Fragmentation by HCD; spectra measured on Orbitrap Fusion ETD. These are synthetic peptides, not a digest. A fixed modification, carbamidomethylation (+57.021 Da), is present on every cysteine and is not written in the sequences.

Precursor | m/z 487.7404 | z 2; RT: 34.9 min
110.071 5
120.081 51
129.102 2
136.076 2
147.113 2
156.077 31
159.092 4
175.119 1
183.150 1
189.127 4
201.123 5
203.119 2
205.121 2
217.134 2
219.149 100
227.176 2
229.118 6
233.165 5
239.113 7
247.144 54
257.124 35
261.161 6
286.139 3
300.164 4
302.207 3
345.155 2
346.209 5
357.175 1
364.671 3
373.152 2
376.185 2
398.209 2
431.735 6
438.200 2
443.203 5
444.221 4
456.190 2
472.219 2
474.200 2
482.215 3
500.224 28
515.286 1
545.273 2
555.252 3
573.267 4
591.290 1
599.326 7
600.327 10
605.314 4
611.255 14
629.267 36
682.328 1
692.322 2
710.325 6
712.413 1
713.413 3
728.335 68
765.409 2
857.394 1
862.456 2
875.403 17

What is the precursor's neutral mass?
973.466 Da, the result of (m/z minus 1.00728) times 2.

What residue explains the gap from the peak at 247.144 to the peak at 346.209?
That is a gap of 99.065, so it matches valine (V) (residue mass 99.068).

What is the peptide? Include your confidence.
#1 VFVEGWTH 0.99

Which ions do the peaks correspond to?
110.07: immonium H
120.08: immonium F
156.08: y1
159.09: immonium W
201.12: internal VE-CO
219.15: a2
229.12: internal VE
239.11: y2-H2O
247.14: b2
257.12: y2
286.14: internal VEG
345.16: internal GWT
346.21: b3
364.67: y6²⁺
373.15: internal EGW
376.19: internal FVE
443.20: y3
472.22: internal VEGW
474.20: internal EGWT
482.22: y4-H2O
500.22: y4
611.26: y5-H2O
629.27: y5
710.33: y6-H2O
728.34: y6
857.39: y7-H2O
875.40: y7

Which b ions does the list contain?
b2 and b3.

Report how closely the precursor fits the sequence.
The calculated m/z is 487.7402, so the error is +0.5 ppm.

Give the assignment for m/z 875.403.
The annotation at m/z 875.403 is y7, which stands for the last 7 residues (FVEGWTH), charge 1+.

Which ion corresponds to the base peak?
Assignment for m/z 219.149: a2, i.e. the first 2 residues (VF), charge 1+, minus CO.